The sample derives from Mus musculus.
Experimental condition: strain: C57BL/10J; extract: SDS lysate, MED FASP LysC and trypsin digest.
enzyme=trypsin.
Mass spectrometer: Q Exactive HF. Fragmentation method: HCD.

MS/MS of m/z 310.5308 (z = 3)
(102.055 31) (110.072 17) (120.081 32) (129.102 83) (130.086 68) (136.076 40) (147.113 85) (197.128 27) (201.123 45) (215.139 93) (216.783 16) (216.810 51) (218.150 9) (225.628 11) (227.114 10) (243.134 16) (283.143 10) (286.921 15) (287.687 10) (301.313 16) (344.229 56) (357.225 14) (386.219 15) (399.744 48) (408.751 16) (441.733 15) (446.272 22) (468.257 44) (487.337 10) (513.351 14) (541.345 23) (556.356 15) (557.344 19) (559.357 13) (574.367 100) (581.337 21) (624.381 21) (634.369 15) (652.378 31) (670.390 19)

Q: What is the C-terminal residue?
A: K (lysine).

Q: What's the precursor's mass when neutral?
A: 928.571 Da [(m/z − 1.00728) × 3].

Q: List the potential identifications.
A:
1) LELSRLAK (very high)

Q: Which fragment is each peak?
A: {"147.11": "y(1)", "218.15": "y(2)", "487.34": "y(4)", "574.37": "y(5)", "287.69": "y(5) 2+", "344.23": "y(6) 2+", "408.75": "y(7) 2+", "243.13": "b(2)", "129.10": "y(1)-H2O", "130.09": "y(1)-NH3", "201.12": "y(2)-NH3", "556.36": "y(5)-H2O", "557.34": "y(5)-NH3", "399.74": "y(7)-H2O 2+", "581.34": "b(5)-H2O", "215.14": "a(2)", "357.23": "int. LSR", "102.06": "imm E"}

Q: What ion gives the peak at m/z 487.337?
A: m/z 487.337 is assigned as y(4), that is, the last 4 residues (RLAK), charge 1+.

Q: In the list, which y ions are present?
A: y1, y2, y4, y5, y6 and y7.

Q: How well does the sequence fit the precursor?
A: 0.0 ppm, based on a calculated m/z of 310.5308.

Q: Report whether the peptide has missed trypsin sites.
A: Cleavage did not occur after R5; the total is 1.